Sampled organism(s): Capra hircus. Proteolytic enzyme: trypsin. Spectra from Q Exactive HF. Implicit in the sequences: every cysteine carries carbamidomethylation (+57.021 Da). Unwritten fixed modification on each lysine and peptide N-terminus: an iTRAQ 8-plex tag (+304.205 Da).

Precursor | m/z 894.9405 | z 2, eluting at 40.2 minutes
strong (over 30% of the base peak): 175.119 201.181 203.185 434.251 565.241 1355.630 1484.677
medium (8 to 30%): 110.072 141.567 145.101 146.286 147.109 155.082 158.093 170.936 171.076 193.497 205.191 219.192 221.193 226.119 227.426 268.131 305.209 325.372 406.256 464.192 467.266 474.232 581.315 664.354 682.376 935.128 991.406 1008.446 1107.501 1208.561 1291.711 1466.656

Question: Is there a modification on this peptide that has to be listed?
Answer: No, none.

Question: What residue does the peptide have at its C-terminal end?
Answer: Arginine, i.e. R.

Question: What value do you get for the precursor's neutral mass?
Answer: M = (m/z − 1.00728) × 2 = 1787.866 Da.

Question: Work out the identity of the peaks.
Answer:
158.093  y1-NH3
175.119  y1
406.256  a1
434.251  b1
464.192  y3
565.241  y4
581.315  b2
664.354  b3-H2O
682.376  b3
991.406  y8-NH3
1008.446  y8
1107.501  y9
1208.561  y10
1355.630  y11

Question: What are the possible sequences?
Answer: EFTVNITDTCER
Est. probability: 99%

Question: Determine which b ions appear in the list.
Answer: b1, b2 and b3.